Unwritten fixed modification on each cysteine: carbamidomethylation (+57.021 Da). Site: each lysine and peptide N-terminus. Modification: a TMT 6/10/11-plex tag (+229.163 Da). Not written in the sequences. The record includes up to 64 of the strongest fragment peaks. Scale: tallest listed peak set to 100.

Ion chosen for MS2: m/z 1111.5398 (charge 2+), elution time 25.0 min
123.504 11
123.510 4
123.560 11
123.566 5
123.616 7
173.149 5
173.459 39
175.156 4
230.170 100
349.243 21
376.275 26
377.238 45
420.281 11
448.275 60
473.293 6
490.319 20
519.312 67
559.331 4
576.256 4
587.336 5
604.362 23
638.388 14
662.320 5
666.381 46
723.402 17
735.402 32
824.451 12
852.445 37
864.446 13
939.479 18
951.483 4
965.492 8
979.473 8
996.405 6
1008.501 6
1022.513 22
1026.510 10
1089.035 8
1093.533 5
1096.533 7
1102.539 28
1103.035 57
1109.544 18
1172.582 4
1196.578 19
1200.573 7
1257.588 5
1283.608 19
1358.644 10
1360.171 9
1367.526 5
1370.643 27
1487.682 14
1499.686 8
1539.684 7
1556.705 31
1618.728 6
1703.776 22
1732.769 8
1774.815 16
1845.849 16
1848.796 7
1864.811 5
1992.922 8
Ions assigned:
m/z 230.170: cleaved tag
m/z 349.243: a1
m/z 376.275: y1
m/z 377.238: b1
m/z 420.281: a2
m/z 448.275: b2
m/z 473.293: y2-NH3
m/z 490.319: y2
m/z 519.312: b3
m/z 587.336: y3-NH3
m/z 604.362: y3
m/z 638.388: a4
m/z 666.381: b4
m/z 723.402: b5
m/z 735.402: y4
m/z 824.451: a6
m/z 852.445: b6
m/z 864.446: y5
m/z 939.479: b7
m/z 965.492: y6
m/z 1008.501: b8-H2O
m/z 1022.513: y7
m/z 1026.510: b8
m/z 1102.539: parent-H2O++
m/z 1103.035: parent-NH3++
m/z 1109.544: y8
m/z 1172.582: a10
m/z 1196.578: y9
m/z 1200.573: b10
m/z 1257.588: b11
m/z 1283.608: y10
m/z 1358.644: b12
m/z 1370.643: y11
m/z 1487.682: b13
m/z 1499.686: y12
m/z 1539.684: y13-NH3
m/z 1556.705: y13
m/z 1618.728: b14
m/z 1703.776: y14
m/z 1732.769: b15
m/z 1774.815: y15
m/z 1845.849: y16
Peptide call: FAAFGESSSSGTEMNNK (0.99)
Modifications: only the fixed ones; Precursor mass error: -3.4 ppm; Source protein: Tubulin polymerization-promoting protein family member 2 (TPPP2, P59282); Protein positions: 12-28; Taxon: Homo sapiens; Observed mass: 2221.065 Da; Order taken from the database: none

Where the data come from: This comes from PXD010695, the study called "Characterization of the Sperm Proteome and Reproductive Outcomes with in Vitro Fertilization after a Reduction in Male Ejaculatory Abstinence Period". Sample species: Homo sapiens. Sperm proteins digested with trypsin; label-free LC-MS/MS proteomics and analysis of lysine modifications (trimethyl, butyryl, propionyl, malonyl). Recorded for this sample: material: sperm from semen; clinical group: normal. Proteolytic enzyme: trypsin. Mass spectrometer: Orbitrap Fusion. Fragmentation method: HCD.